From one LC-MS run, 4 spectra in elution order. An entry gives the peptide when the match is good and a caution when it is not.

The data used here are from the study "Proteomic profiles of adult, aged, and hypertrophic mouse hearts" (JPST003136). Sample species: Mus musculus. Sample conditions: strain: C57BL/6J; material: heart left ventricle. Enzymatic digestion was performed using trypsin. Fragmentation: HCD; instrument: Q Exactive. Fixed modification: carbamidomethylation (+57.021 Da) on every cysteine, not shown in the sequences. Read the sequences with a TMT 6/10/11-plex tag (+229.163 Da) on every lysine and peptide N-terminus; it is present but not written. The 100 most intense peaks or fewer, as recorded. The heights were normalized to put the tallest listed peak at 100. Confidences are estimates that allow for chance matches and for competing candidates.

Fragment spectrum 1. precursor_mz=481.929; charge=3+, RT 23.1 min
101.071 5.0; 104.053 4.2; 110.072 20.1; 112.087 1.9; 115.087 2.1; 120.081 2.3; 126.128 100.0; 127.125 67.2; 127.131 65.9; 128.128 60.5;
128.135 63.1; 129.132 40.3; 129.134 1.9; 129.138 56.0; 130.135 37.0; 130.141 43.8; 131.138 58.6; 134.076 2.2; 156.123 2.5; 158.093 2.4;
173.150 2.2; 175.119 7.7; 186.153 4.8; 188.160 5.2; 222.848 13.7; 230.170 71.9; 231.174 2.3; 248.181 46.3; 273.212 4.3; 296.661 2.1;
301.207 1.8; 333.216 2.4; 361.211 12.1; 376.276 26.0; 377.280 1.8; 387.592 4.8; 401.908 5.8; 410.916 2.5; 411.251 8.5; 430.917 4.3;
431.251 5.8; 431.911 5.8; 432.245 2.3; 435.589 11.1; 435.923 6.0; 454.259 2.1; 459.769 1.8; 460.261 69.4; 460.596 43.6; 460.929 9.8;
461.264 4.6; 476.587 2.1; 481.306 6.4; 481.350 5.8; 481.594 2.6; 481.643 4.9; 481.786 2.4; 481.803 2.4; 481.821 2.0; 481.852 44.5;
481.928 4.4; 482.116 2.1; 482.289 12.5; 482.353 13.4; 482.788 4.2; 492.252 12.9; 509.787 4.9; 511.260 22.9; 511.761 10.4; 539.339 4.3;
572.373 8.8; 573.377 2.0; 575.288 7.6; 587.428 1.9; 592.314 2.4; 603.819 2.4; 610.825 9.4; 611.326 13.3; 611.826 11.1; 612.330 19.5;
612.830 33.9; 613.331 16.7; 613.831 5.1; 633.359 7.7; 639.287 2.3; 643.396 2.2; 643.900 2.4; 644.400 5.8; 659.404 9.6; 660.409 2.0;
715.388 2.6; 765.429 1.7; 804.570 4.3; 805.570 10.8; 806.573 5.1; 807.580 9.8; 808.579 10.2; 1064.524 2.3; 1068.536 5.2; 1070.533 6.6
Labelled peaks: y1 = 376.276 | b1 = 361.211 | b2 = 492.252 | b3 = 639.287 | y3-NH3 = 572.373 | y4-NH3 = 659.404 | b3-CH4SO = 575.288 | a1 = 333.216 | precursor-CH4SO^3 = 460.261 | precursor^3 = 481.594 | imm Q = 101.071 | imm M = 104.053 | imm R-NH3 = 112.087 | tag ion = 230.170 | tag reporter = 126.128 | tag reporter = 127.125 | tag reporter = 127.131 | tag reporter = 128.128 | tag reporter = 128.135 | tag reporter = 129.132 | tag reporter = 129.134 | tag reporter = 129.138 | tag reporter = 130.135 | tag reporter = 130.141 | tag reporter = 131.138 | tag ion isotope = 231.174 | y1 isotope = 377.280 | precursor-CH4SO^3 isotope = 460.596 | precursor-CH4SO^3 2nd isotope = 460.929 | precursor-CH4SO^3 3rd isotope = 461.264 | y3-NH3 isotope = 573.377 | y4-NH3 isotope = 660.409
Sequence: MMM[+15.9949]QSGRK with an M+1 precursor
Confidence: doubtful

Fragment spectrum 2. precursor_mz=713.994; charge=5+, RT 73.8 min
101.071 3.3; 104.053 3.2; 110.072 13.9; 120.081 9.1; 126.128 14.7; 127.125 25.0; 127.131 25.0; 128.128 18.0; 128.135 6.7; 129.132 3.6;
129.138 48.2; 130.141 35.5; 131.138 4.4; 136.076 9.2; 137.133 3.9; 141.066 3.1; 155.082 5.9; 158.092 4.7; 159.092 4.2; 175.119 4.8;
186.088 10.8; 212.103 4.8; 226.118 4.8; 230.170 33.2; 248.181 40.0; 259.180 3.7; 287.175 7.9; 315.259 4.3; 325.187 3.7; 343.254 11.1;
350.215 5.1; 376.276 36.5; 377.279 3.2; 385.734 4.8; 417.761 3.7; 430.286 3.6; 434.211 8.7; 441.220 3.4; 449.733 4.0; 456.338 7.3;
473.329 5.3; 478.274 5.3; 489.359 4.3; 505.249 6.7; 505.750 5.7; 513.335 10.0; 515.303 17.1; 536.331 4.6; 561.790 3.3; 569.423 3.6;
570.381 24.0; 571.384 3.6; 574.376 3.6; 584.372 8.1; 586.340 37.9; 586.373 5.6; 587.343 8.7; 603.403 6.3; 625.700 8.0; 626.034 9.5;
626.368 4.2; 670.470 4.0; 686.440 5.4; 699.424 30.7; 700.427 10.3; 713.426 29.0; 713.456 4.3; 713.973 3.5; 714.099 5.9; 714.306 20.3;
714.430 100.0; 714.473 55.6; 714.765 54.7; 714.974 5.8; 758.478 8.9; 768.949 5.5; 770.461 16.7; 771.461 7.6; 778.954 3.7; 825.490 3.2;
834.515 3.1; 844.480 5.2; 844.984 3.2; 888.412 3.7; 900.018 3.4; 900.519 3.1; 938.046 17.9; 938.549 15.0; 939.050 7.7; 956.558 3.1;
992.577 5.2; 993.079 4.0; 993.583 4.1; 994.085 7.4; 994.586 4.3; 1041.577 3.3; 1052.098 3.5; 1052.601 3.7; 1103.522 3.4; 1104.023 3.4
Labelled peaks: y1 = 175.119 | b3 = 515.303 | b4 = 586.340 | b5 = 699.424 | b6 = 770.461 | y1-NH3 = 158.092 | int PGA = 226.118 | imm H = 110.072 | tag ion = 230.170 | tag reporter = 126.128 | tag reporter = 127.125 | tag reporter = 127.131 | tag reporter = 128.128 | tag reporter = 128.135 | tag reporter = 129.132 | tag reporter = 129.138 | tag reporter = 130.141 | tag reporter = 131.138 | b4 isotope = 587.343 | b5 isotope = 700.427 | b6 isotope = 771.461
Sequence: VADALASAAGHLDDLPGALSALSDLHAHKLR with an M+2 precursor
Confidence: tentative

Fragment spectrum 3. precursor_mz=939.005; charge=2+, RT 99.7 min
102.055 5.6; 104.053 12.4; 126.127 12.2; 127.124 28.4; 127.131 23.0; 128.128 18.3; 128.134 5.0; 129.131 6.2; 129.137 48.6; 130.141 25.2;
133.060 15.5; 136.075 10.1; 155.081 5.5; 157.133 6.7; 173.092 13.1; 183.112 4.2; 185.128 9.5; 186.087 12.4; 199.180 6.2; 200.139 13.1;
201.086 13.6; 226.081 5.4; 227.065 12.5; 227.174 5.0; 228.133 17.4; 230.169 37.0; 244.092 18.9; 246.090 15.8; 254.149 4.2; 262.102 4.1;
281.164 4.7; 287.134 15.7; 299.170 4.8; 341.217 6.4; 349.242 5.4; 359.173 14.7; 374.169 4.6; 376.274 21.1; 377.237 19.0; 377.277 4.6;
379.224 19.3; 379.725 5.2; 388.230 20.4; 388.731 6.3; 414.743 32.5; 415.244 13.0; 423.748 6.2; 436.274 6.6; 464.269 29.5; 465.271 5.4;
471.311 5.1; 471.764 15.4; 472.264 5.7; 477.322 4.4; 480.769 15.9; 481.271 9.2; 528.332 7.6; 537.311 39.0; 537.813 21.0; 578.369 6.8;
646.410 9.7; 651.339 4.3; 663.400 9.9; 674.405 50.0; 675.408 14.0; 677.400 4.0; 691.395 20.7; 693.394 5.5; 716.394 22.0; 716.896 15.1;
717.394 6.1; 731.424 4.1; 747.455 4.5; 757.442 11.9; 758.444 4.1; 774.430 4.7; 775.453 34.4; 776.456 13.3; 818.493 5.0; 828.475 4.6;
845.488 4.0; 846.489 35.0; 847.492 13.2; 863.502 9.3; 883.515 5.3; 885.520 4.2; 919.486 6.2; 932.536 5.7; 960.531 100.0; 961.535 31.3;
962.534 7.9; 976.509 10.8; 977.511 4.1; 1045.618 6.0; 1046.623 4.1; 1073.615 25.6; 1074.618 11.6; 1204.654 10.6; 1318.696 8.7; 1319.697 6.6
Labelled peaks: y1 = 133.060 | y2 = 262.102 | b1 = 377.237 | b2 = 464.269 | b4 = 674.405 | b5 = 775.453 | b6 = 846.489 | b7 = 960.531 | b8 = 1073.615 | b9 = 1204.654 | b10 = 1318.696 | y2-H2O = 244.092 | b5-H2O = 757.442 | b6-H2O = 828.475 | a1 = 349.242 | a2 = 436.274 | a4 = 646.410 | a5 = 747.455 | a6 = 818.493 | a7 = 932.536 | a8 = 1045.618 | int TAN = 287.134 | int ANL = 299.170 | int NLL = 341.217 | int NLM = 359.173 | imm E = 102.055 | imm M = 104.053 | tag ion = 230.169 | tag reporter = 126.127 | tag reporter = 127.124 | tag reporter = 127.131 | tag reporter = 128.128 | tag reporter = 128.134 | tag reporter = 129.131 | tag reporter = 129.137 | tag reporter = 130.141 | b2 isotope = 465.271 | b4 isotope = 675.408 | b5-H2O isotope = 758.444 | b5 isotope = 776.456 | b6 isotope = 847.492 | b7 isotope = 961.535 | b7 2nd isotope = 962.534 | a8 isotope = 1046.623 | b8 isotope = 1074.618 | b10 isotope = 1319.697
Sequence: FSPLTANLMNLLAEN
Confidence: confident
Mods: only the fixed ones; Bonds covered: 11 of 14

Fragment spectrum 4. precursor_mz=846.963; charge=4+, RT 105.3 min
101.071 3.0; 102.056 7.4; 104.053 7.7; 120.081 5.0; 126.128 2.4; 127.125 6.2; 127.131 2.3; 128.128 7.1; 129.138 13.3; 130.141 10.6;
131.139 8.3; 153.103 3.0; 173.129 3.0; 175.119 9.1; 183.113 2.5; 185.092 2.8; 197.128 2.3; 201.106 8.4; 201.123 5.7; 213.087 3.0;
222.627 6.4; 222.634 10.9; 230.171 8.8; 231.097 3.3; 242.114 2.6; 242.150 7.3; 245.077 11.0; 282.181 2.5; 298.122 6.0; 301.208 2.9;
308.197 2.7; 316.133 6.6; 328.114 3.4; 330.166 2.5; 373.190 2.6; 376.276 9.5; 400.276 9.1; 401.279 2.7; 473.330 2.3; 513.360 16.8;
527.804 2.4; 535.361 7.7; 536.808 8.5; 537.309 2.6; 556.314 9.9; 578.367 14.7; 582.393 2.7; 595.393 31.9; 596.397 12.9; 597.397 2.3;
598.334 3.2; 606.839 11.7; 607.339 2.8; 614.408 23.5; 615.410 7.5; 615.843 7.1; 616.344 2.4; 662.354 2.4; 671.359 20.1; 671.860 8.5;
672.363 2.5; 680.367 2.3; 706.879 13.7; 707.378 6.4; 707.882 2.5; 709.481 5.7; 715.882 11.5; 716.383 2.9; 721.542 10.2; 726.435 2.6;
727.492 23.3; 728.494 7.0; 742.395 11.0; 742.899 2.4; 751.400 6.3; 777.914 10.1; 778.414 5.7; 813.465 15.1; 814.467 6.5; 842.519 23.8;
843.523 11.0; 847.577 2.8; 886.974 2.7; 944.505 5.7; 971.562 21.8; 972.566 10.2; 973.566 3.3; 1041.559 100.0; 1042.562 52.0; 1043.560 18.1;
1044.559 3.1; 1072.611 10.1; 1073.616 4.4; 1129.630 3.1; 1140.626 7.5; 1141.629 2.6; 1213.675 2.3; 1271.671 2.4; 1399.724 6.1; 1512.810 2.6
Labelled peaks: y1 = 175.119 | y5 = 595.393 | y6 = 726.435 | y7 = 813.465 | y8 = 944.505 | y9 = 1041.559 | y10 = 1140.626 | y11 = 1271.671 | y12 = 1399.724 | y13 = 1512.810 | b1 = 301.208 | b2 = 400.276 | b3 = 513.360 | b4 = 614.408 | b5 = 727.492 | b6 = 842.519 | b7 = 971.562 | b8 = 1072.611 | b9 = 1129.630 | y5-NH3 = 578.367 | b5-H2O = 709.481 | int VT-CO = 173.129 | int VT-H2O = 183.113 | int VP = 197.128 | int VT = 201.123 | int ET-H2O = 213.087 | int ET = 231.097 | int LQ = 242.150 | int DE = 245.077 | int PMS-H2O = 298.122 | int PPI = 308.197 | int PMS = 316.133 | int TID = 330.166 | int LQM = 373.190 | imm Q = 101.071 | imm E = 102.056 | imm M = 104.053 | tag ion = 230.171 | tag reporter = 126.128 | tag reporter = 127.125 | tag reporter = 127.131 | tag reporter = 128.128 | tag reporter = 129.138 | tag reporter = 130.141 | tag reporter = 131.139 | b2 isotope = 401.279 | y5 isotope = 596.397 | y5 2nd isotope = 597.397 | b4 isotope = 615.410 | b5 isotope = 728.494 | y7 isotope = 814.467 | b6 isotope = 843.523 | b7 isotope = 972.566 | b7 2nd isotope = 973.566 | y9 isotope = 1042.562 | y9 2nd isotope = 1043.560 | y9 3rd isotope = 1044.559 | b8 isotope = 1073.616 | y10 isotope = 1141.629
Sequence: AVLTIDETGTEAAAVTVLQMVPMSMPPILR with an M+1 precursor
Confidence: confident
Mods: only the fixed ones; Bonds covered: 19 of 29